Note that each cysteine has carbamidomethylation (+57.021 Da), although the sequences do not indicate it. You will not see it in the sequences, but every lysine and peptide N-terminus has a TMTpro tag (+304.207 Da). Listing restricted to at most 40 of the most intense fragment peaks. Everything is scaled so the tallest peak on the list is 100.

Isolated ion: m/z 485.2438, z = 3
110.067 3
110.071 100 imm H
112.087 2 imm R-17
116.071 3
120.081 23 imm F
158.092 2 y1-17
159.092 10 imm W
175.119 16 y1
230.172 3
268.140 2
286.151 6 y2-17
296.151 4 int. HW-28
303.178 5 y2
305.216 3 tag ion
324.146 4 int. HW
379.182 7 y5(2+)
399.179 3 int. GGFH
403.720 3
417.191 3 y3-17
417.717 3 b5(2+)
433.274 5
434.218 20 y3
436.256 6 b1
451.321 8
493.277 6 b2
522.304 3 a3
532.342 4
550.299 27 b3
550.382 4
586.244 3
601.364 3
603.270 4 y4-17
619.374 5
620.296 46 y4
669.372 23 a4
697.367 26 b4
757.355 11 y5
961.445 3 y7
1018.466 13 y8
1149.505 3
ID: MGGFHWMQR - almost certain
Chemical formula: C59[13C]7H97N17[15N]2O14S2
Calculated monoisotopic mass: 1452.7079 Da
Precursor error: +1.1 ppm
Matched intensity: 89%
Cleavages seen: 8 of 8
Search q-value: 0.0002
Stretches of unproven order: none

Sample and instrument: The sample is from Homo sapiens. Experimental condition: material: cells. Protease: trypsin. Precursor fragmentation: HCD.